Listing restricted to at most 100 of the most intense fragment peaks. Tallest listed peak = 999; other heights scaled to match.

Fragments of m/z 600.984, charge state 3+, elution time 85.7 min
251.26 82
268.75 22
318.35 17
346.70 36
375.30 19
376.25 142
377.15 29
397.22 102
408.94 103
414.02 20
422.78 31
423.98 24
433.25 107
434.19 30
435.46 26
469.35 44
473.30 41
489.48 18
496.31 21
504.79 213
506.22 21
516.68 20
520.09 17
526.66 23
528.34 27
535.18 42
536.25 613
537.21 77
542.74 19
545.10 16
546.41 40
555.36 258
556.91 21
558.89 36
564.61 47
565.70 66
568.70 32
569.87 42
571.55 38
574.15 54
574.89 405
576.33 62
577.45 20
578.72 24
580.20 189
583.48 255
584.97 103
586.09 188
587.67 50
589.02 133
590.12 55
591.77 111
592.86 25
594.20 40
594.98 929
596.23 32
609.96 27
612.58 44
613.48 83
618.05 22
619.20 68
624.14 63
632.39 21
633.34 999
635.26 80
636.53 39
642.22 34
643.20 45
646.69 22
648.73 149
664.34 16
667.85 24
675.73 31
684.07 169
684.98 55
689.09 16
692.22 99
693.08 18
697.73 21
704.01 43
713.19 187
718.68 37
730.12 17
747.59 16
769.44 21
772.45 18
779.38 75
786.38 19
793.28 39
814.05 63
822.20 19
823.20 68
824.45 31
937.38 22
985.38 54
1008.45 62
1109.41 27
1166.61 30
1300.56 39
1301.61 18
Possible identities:
* [+229.1629]-GYQMDLATGVC[+57.0215]K[+229.1629] 99%
PTMs: a TMT 6/10/11-plex tag on the N-terminus, carbamidomethylation on C11 and a TMT 6/10/11-plex tag on K12 | Theoretical neutral mass: 1799.9316 Da | Explained intensity: 55% | Cleavages seen: 7 of 11 | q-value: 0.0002 | Organism: Mus musculus | Stretches of unproven order: G1-D5
Identified fragments: 376.25 y1, 377.15 y1 isotope, 397.22 y5^2+, 504.79 b7^2+, 536.25 y2, 537.21 y2 isotope, 555.36 b8^2+, 574.89 b9-H2O^2+, 583.48 b9^2+, 594.98 precursor-H2O^3+, 633.34 b10^2+, 635.26 y3, 692.22 y4 or b4-NH3, 713.19 b11^2+, 793.28 y5, 824.45 b5, 937.38 b6, 1008.45 b7, 1109.41 b8, 1166.61 b9

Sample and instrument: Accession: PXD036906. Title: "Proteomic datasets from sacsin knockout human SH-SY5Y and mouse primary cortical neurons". Sample source (organism): Mus musculus. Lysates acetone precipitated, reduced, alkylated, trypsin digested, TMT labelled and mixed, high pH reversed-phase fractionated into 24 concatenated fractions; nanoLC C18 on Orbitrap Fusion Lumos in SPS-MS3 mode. Digestion: trypsin. Fragmentation = CID. The fragment scans are low resolution (about ±0.5 m/z).